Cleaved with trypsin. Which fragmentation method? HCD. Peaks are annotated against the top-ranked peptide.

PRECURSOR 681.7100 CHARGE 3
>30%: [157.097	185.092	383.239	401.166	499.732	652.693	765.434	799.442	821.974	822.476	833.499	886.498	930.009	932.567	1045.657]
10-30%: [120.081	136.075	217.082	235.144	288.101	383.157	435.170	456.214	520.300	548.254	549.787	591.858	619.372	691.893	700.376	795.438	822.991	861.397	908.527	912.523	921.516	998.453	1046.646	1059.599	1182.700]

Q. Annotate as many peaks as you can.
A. Imm-F 120.081, a2 157.097, b2 185.092, internal-SE 217.082, b4-18 383.157, y3 383.239, b4 401.166, b9^2 499.732, y4 520.300, y10^2 591.858, y5 619.372, y17^3 652.693, y12^2 691.893, y13^2 765.434, y14^2 821.974, y14^2 M+1 822.476, y7 833.499, b8 861.397, y15^2 886.498, y16^2 930.009, y8 932.567, b9 998.453, y9 1045.657, y10 1182.700

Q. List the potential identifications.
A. {"SPSELFAQ[Deamidated]HIVTIVHHVK": 0.90}